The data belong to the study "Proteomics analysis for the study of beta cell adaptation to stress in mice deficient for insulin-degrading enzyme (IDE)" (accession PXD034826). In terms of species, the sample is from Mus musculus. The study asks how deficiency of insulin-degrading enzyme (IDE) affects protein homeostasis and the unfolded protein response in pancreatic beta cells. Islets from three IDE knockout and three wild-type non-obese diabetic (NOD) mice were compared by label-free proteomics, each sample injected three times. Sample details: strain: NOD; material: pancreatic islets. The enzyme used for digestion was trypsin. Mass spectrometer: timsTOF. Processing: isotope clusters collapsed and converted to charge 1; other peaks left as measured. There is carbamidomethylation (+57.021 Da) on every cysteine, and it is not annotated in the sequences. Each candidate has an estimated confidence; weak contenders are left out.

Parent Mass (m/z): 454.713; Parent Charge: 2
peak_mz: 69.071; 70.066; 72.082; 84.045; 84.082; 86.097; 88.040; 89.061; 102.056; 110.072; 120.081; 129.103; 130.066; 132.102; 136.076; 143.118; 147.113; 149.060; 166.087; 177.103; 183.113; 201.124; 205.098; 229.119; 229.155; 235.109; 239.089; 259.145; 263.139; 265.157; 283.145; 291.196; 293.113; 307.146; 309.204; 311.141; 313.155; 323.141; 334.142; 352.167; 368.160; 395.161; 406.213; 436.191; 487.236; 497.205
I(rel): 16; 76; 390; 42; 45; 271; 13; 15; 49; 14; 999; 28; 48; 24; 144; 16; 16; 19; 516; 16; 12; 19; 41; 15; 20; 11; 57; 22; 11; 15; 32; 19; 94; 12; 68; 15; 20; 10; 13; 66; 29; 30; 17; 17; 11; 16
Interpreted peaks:
mz,ion
166.09,y1
265.16,y2
205.10,b2
352.17,b3
177.10,a2
201.12,int. EV-CO
229.12,int. EV
283.15,int. FY-CO
293.11,int. YE
311.14,int. FY
368.16,int. GFY
497.21,int. GFYE
72.08,immonium V
84.05,immonium E-H2O
102.06,immonium E
120.08,immonium F
136.08,immonium Y
Leading candidate: FGFYEVF [70%]; else something else [30%]